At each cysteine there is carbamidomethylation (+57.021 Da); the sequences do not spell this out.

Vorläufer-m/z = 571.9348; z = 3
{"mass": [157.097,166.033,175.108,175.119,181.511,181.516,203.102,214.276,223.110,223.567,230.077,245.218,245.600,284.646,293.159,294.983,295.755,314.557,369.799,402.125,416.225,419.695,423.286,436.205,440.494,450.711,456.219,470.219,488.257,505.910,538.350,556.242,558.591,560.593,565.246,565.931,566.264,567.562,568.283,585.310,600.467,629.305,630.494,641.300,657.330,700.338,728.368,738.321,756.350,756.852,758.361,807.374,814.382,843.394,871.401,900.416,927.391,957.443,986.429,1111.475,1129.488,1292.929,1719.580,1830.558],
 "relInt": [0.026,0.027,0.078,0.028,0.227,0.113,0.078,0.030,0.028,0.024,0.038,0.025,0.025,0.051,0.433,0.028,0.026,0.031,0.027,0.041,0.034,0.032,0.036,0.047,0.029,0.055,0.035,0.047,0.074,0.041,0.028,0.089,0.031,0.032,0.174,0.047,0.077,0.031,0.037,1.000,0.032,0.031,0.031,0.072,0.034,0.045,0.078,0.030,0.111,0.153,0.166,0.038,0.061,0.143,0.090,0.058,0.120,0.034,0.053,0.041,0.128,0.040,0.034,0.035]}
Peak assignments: 175.119 y1+ +R; 488.257 y4+ +GQQ; 585.310 y5+ +P; 293.159 y5++; 700.338 y6+ +D; 814.382 y8+ +GG; 871.401 y9+ +G; 436.205 y9++; 986.429 y10+ +D; 756.350 y16++; 203.102 b2+ +TT; 416.225 b4+ +GR; 657.330 b7+ +GPS; 728.368 b8+ +A; 843.394 b9+ +D; 900.416 b10+ +G; 450.711 b10++; 957.443 b11+ +G; 1129.488 b13+ +GD; 565.246 b13++; 568.283 y5-NH3+; 284.646 y5-NH3++; 456.219 b5-NH3+; 470.219 b11-H2O++; 1111.475 b13-H2O+; 556.242 b13-H2O++; 175.108 a2+; 565.931 parent-H2O+++; 566.264 parent-NH3+++; 230.077 int. DGG; 756.852 y16++ iso1
Proposed peptide: TTGRGPSADGGGDPGQQR
Confidence: very high, 99%
Lower-ranked matches: none found
PTMs: none
Monoisotopic mass: 1712.7826 Da
Matched intensity: 69%
Bond coverage: 11 of 17
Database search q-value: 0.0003
From protein: Flagellar associated protein (CHLRE_11g467531v5, A0A2K3D764)
Residues: 13-30
Neutral mass: 1712.783 Da
Order not fixed by the main ion series: G3-R4, G5-S7, G15-Q17

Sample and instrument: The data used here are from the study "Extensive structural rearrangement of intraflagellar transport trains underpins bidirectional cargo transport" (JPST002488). organism=Chlamydomonas reinhardtii. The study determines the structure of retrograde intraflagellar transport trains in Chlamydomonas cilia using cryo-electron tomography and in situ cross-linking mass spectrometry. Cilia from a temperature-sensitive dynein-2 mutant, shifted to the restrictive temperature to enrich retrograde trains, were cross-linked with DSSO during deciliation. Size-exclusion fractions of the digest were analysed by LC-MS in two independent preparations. Experimental condition: strain: CC-4422 (dhc1b-3, mt+); genotype: dhc1b-3 temperature-sensitive dynein-2 heavy chain mutant; material: cilia; treatment: 34 °C for 10 hours, in situ DSSO cross-linking; medium: Tris-acetate-phosphate (TAP); extract: DSSO cross-linked peptides, size exclusion chromatography fraction; fraction: SEC B12. Protease: trypsin. Instrument: Orbitrap Eclipse.